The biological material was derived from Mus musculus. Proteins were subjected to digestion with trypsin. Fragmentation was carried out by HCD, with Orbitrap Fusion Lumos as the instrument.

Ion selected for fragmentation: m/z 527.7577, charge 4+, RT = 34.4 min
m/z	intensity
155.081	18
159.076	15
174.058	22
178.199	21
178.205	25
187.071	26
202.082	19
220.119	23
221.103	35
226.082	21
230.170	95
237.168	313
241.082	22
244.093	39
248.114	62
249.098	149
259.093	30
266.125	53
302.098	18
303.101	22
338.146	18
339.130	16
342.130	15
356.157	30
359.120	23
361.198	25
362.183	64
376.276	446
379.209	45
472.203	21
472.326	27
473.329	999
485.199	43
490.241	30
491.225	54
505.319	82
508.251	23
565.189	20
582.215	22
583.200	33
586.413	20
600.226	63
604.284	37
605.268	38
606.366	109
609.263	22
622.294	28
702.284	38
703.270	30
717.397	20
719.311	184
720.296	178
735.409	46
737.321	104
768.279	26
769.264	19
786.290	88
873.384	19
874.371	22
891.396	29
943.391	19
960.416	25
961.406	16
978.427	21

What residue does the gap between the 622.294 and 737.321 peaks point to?
That is a gap of 115.027, so it matches aspartate (D) (residue mass 115.027).

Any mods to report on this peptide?
Yes, the peptide is modified: a TMT 6/10/11-plex tag on K17.

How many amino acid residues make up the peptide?
It contains 17 residues.

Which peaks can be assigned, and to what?
y2 473.329 | y1 376.276 | y2(2+) 237.168 | b6-H2O 719.311 | b6-NH3 720.296 | b2-NH3 249.098 | b6 737.321 | whole tag 230.170 | b3-NH3 362.183 | PGSNED internal 600.226 | b2-H2O 248.114 | b4-NH3 491.225 | b2 266.125 | b3 379.209 | PGSNE internal 485.199 | EN internal 244.093 | b5-NH3 605.268 | b5-H2O 604.284 | b4-H2O 490.241 | PGSN internal 356.157 | b8 891.396 | b5 622.294 | DA internal 187.071 | b9-H2O 960.416 | b3-H2O 361.198 | END internal 359.120 | b4 508.251 | b8-NH3 874.371 | EN-H2O internal 226.082 | b9 978.427 | LEND internal 472.203 | y3 586.413 | SN internal 202.082 | b8-H2O 873.384 | PG internal 155.081 | DAD internal 302.098 | b9-NH3 961.406 | DA-CO internal 159.076

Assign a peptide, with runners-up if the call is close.
QHLENDPGSNEDADIPK[+229.1629]
P(correct): 99%

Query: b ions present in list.
b2, b3, b4, b5, b6, b8 and b9.

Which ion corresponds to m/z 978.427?
That's b9 at m/z 978.427, in other words the first 9 residues (QHLENDPGS), charge 1+.

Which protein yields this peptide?
Thioredoxin-like protein 1 (Txnl1, Q8CDN6), residues 105 to 121.